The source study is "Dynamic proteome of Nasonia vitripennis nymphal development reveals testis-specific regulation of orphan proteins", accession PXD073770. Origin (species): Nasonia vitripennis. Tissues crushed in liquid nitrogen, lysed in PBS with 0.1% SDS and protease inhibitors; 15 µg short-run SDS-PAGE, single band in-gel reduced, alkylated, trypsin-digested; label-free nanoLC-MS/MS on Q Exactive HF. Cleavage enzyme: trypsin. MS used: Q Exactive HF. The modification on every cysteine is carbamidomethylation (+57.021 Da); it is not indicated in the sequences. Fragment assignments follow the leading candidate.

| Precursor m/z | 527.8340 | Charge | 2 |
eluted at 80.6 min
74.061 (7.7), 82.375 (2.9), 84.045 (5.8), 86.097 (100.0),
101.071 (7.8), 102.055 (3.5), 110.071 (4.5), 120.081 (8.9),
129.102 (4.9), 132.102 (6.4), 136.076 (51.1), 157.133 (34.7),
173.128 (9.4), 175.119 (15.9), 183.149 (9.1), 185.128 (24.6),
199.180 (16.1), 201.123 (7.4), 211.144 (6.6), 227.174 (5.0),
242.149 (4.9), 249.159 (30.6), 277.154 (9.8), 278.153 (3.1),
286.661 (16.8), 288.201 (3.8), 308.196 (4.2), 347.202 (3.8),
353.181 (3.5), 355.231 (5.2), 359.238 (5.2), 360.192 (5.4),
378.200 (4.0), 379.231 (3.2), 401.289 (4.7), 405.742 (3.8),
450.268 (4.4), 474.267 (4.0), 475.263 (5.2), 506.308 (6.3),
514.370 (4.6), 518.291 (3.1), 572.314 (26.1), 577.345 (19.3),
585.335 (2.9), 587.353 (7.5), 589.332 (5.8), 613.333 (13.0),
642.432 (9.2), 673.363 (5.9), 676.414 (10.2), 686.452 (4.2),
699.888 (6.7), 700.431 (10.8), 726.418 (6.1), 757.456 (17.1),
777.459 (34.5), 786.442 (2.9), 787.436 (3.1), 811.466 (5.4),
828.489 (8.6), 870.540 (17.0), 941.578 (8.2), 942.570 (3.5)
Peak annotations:
84.045  Imm-Q-NH3
86.097  Imm-L/I
101.071  Imm-Q
157.133  a2
175.119  y1
185.128  b2
288.201  y2
355.231  int QLL
379.231  y6^2+
401.289  y3
514.370  y4
642.432  y5
757.456  y6
870.540  y7
941.578  y8
Sequences that fit: {"LALDQLLIR": "99%"}
Formula: C48H87N13O13 | Precursor mass error: -1.1 ppm | Intensity explained: 37% | Source protein: Nucleoporin NUP188 (A0A7M7G7U3) | Measured neutral mass: 1053.653 Da | Residues whose order the peaks leave open: none
Probably mixed in: YLTVAAIFR [z=2] - b2 277.154, b3 378.200, y4 506.308, y5 577.345, y6 676.414, y7 777.459